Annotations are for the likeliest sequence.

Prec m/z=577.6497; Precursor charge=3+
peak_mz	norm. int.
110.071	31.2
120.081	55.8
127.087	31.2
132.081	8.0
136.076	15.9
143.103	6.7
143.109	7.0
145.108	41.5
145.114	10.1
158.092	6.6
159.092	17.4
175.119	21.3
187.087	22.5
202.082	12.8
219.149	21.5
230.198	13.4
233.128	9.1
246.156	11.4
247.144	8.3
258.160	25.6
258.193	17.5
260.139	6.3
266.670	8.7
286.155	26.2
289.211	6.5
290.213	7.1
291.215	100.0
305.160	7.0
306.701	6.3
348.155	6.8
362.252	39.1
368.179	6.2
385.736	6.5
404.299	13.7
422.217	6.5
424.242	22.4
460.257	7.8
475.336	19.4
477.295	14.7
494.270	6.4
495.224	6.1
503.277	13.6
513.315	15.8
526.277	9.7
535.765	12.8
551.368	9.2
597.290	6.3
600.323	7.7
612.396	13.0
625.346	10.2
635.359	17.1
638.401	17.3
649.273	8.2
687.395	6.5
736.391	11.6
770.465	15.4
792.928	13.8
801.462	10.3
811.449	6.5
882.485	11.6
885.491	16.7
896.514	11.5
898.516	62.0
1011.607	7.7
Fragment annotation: 110.07 = immonium H; 120.08 = immonium F; 145.11 = intact tag; 159.09 = immonium W; 258.16 = a2; 286.16 = b2; 291.22 = y1; 306.70 = y4^2; 362.25 = y2; 385.74 = y6^2; 475.34 = y3; 600.32 = y10^2; 612.40 = y4; 770.47 = y6; 885.49 = y7
Call: VWFVSNIDGTHIAK(+144.10)
Probability: 0.99
Molecular formula: C78[13C]3H123N20[15N]O21 | Theoretical neutral mass: 1729.9273 Da | Mass error: -0.0 ppm | Bond coverage: 8 of 13 | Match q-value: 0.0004 | Residues whose order the peaks leave open: V1-W2, F3-V4, S5-I7, G9-T10

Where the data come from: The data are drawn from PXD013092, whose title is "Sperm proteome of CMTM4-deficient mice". The sample analysed here came from Mus musculus. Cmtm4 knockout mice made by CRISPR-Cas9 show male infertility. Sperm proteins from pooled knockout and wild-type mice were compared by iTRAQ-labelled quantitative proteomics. Sample details: material: sperm; itraq mix: Cmtm4 knockout and wild type. Enzyme: trypsin. The data come from Q Exactive.